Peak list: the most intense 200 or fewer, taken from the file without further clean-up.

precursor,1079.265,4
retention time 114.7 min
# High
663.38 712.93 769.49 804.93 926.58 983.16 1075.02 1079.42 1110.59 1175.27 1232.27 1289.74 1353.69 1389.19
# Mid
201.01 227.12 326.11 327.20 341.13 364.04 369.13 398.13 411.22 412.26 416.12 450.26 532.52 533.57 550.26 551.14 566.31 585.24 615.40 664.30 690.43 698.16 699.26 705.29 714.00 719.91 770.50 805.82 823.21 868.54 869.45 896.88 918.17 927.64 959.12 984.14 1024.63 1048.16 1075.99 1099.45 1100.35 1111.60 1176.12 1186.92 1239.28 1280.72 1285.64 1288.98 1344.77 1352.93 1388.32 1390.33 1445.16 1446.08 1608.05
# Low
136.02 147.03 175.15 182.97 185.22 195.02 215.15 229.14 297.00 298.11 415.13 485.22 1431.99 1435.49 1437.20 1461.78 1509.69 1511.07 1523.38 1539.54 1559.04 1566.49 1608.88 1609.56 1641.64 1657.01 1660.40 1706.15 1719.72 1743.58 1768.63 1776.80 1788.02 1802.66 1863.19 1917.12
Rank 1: SFNNHRPMDPEVIAQ(+0.98)DIEATMNSALNELQELERQSSAK [possible, 60%]; alternatively something else [possible, 40%]
Labelled peaks:
147.03	y1 +K
918.17	y8
1802.66	y16
959.12	y17 2+ +N
1024.63	y18 2+ +M
1110.59	y20 2+ +AT
1288.98	y23 2+ +DIE
1353.69	y24 2+ +Q(+0.98)
1389.19	y25 2+ +A
926.58	y25 3+
1608.05	y29 2+
1186.92	y32 3+ +PMD
175.15	b3 2+ +SFN
1099.45	b9
550.26	b9 2+
663.38	b11 2+ +PE
712.93	b12 2+ +V
769.49	b13 2+ +I
804.93	b14 2+ +A
983.16	b17 2+ +Q(+0.98)DI
1048.16	b18 2+ +E
201.01	y2-NH3
1719.72	b15-H2O
1509.69	a13
1175.27	y10 or y21 2+
1100.35	b9 isotope

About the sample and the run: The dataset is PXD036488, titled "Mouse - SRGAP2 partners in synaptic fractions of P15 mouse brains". The specimen is from Mus musculus. Sample conditions: strain: Swiss; material: brain synaptic membrane fraction; time: postnatal day 15; extract: co-immunoprecipitation, on-bead tryptic digest. Peptides were generated by digestion with trypsin. Run on Orbitrap Fusion, fragmented with HCD. Low-resolution MS/MS; allow 0.5 m/z on fragment masses.